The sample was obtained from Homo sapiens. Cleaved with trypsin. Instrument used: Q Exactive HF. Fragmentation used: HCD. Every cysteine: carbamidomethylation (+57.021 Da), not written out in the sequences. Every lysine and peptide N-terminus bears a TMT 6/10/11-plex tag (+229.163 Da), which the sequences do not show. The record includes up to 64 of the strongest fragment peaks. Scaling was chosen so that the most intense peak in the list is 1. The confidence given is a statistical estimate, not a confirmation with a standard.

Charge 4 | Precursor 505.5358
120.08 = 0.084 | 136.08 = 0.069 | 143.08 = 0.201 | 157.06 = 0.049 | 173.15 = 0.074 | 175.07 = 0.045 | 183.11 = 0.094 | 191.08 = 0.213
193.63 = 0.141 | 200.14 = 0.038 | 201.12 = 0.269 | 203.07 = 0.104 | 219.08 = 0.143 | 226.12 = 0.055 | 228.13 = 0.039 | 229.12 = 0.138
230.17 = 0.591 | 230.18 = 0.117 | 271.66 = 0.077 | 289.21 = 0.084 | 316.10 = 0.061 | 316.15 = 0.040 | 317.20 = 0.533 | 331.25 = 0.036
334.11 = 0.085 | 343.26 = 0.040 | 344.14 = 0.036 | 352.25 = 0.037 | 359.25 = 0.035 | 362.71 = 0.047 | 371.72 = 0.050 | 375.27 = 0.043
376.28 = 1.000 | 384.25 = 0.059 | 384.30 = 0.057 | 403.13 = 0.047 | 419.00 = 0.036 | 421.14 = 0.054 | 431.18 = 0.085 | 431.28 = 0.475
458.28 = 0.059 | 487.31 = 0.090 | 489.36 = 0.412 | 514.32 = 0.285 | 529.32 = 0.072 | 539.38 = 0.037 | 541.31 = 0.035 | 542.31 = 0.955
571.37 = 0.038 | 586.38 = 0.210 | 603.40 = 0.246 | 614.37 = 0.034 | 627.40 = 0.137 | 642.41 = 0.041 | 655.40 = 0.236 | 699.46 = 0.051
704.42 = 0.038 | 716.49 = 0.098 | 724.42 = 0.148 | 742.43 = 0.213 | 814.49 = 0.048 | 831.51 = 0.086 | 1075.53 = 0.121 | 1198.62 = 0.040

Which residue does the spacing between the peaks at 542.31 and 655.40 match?
Taking the difference yields 113.09, in agreement with leucine or isoleucine (L/I), residue mass 113.08.

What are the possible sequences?
* SPQISMSDIDLNLK (almost certain, 99%)

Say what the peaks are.
internal-SD-CO 175.07; internal-IS-H2O 183.11; internal-SM-CO 191.08; internal-LN-CO 200.14; internal-IS 201.12; internal-SD 203.07; internal-SM 219.08; internal-PQ 226.12; internal-LN 228.13; internal-DI 229.12; tag ion 230.17; a1 289.21; internal-MSD-H2O 316.10; internal-SDI 316.15; b1 317.20; internal-MSD 334.11; internal-DID 344.14; y1-NH3 359.25; y1 376.28; internal-SMSD 421.14; internal-SDID 431.18; y2 489.36; a3 514.32; b3 542.31; y3-NH3 586.38; y3 603.40; a4 627.40; b4 655.40; y4-NH3 699.46; y4 716.49; b5-H2O 724.42; b5 742.43; y5-NH3 814.49; y5 831.51; b8 1075.53

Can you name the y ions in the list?
y1, y2, y3, y4 and y5.

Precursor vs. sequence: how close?
That is an error of +0.9 ppm, since the calculated m/z is 505.5354.

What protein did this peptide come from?
Neuroblast differentiation-associated protein AHNAK (AHNAK, Q09666), residues 4516 to 4529.